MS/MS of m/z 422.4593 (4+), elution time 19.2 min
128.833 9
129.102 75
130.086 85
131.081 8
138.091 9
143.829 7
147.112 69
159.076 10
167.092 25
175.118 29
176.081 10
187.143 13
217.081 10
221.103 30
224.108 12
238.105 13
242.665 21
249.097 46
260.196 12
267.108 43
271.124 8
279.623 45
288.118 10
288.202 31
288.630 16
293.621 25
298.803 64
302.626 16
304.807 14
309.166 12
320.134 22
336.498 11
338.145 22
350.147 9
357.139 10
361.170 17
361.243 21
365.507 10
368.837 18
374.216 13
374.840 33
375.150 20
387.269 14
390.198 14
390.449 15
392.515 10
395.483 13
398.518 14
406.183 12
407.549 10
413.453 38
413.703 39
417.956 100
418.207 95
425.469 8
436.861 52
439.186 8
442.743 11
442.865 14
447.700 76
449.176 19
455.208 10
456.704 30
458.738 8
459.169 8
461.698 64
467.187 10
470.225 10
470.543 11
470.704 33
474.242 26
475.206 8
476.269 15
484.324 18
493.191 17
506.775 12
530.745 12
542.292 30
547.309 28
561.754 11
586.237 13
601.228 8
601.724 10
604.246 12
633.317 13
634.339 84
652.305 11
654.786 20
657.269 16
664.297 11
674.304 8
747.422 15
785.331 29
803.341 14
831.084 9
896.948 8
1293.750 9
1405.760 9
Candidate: EHAEHAAGHLSADTIK
How sure: 0.99
Chemical formula: C71H111N23O25 | Calculated monoisotopic mass: 1685.8121 Da | Mass error: -2.4 ppm | Backbone bonds with an ion: 14 of 15 | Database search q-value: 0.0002 | Source protein: Uncharacterized protein (NVIE_014250, A0A060HK41) | Location: 69-84 | Taxon: Nitrososphaera viennensis | Precursor neutral mass: 1685.808 Da
Fragment annotation:
| m/z | ion |
|---|---|
| 129.102 | y1-H2O |
| 130.086 | y1-NH3 |
| 131.081 | int. SA-CO |
| 147.112 | y1 |
| 159.076 | int. SA |
| 217.081 | int. DT |
| 249.097 | b2-H2O |
| 260.196 | y2 |
| 267.108 | b2 |
| 288.118 | int. ADT |
| 293.621 | b5-H2O++ |
| 302.626 | b5++ |
| 320.134 | b3-H2O |
| 338.145 | b3 |
| 361.243 | y3 |
| 374.216 | y7++ |
| 375.150 | int. SADT |
| 390.198 | y15++++ |
| 390.449 | y15++++ iso1 |
| 407.549 | y12+++ |
| 417.956 | parent-H2O++++ |
| 418.207 | parent-NH3++++ |
| 442.743 | y8++ |
| 442.865 | b13+++ |
| 449.176 | b4-H2O |
| 461.698 | b9-H2O++ |
| 467.187 | b4 |
| 470.704 | b9++ |
| 474.242 | y14+++ |
| 475.206 | int. HAEH |
| 476.269 | y4 |
| 506.775 | y10++ |
| 542.292 | y11++ |
| 547.309 | y5 |
| 561.754 | b11-H2O++ |
| 586.237 | b5-H2O |
| 604.246 | b5 |
| 634.339 | y6 |
| 654.786 | b13-H2O++ |
| 657.269 | b6-H2O |
| 747.422 | y7 |
| 785.331 | b8-H2O |
| 803.341 | b8 |

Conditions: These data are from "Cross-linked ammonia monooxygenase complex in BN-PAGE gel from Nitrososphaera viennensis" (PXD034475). organism=Nitrososphaera viennensis EN76. Experimental condition: strain: EN76; material: membrane protein complex (ammonia monooxygenase band); treatment: DSSO cross-linking; medium: freshwater medium with ammonium chloride and pyruvate, continuous culture; extract: DDM membrane extract, BN-PAGE band 7. Protease: trypsin. Which instrument and fragmentation? Q Exactive HF and HCD.